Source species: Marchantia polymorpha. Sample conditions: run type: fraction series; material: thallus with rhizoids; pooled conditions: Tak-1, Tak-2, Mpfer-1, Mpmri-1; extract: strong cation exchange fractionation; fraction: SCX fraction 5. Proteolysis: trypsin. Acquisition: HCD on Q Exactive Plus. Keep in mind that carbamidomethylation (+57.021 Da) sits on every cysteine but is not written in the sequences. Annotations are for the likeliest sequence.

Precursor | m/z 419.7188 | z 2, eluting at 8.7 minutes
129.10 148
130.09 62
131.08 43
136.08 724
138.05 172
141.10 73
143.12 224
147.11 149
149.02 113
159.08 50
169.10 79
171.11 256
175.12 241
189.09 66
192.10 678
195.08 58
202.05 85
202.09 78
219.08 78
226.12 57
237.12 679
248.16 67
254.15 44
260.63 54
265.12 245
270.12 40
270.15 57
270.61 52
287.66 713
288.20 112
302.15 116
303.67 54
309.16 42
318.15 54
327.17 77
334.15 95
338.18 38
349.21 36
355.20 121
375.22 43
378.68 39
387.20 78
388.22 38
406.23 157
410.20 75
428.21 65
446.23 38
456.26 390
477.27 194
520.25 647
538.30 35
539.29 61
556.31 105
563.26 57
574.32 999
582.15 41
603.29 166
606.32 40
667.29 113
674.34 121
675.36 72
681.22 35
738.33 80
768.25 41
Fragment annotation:
- 129.10: y_1-H2O
- 130.09: y_1-NH3
- 131.08: internal GT-CO
- 136.08: Imm-Y
- 141.10: internal PA-CO
- 147.11: y_1
- 159.08: internal GT
- 169.10: internal PA
- 226.12: internal PAG
- 237.12: a_2
- 248.16: y_2
- 265.12: b_2
- 287.66: y_6 2+
- 327.17: internal TPAG
- 349.21: y_3
- 388.22: y_4-H2O
- 406.23: y_4
- 428.21: internal PAGTT
- 477.27: y_5
- 556.31: y_6-H2O
- 574.32: y_6
Ranking: {"YTPAGTTK": 0.99}
Mods: none; Elemental formula: C37H59N9O13; Theoretical neutral mass: 837.4232 Da; Bond coverage: 6 of 7; Order taken from the database: Y1-T2